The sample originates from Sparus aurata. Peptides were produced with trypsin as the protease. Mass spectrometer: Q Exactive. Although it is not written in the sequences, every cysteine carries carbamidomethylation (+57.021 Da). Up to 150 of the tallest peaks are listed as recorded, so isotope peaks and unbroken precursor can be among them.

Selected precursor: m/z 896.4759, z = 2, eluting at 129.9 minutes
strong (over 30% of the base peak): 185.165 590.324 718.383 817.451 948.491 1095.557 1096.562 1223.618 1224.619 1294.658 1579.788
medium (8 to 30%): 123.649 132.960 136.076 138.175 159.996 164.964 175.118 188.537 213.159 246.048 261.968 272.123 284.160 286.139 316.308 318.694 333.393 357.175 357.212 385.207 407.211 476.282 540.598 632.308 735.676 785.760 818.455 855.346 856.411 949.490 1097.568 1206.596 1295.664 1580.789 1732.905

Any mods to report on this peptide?
No, none.

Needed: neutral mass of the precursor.
Taking the proton mass 1.00728 off the m/z and then multiplying by 2 gives 1790.937 Da.

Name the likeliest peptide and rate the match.
IVGDLAQFMVQNSLTR
Match confidence: firm

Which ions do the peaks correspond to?
- y1, 175.118
- a2, 185.165
- b2, 213.159
- internal VGD, 272.123
- internal GDL, 286.139
- internal GDLA, 357.175
- a4, 357.212
- b4, 385.207
- y4, 476.282
- y5, 590.324
- y6, 718.383
- y7, 817.451
- y7+i, 818.455
- y8, 948.491
- y8+i, 949.490
- y9, 1095.557
- y9+i, 1096.562
- y9+2i, 1097.568
- y10-17, 1206.596
- y10, 1223.618
- y10+i, 1224.619
- y11, 1294.658
- y11+i, 1295.664
- y14, 1579.788
- y14+i, 1580.789

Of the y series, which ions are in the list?
y1, y4, y5, y6, y7, y8, y9, y10, y11 and y14.

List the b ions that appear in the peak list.
b2 and b4.

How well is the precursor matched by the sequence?
The mass error is +1.3 ppm, as the calculated m/z is 896.4747.

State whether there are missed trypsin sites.
Zero missed sites.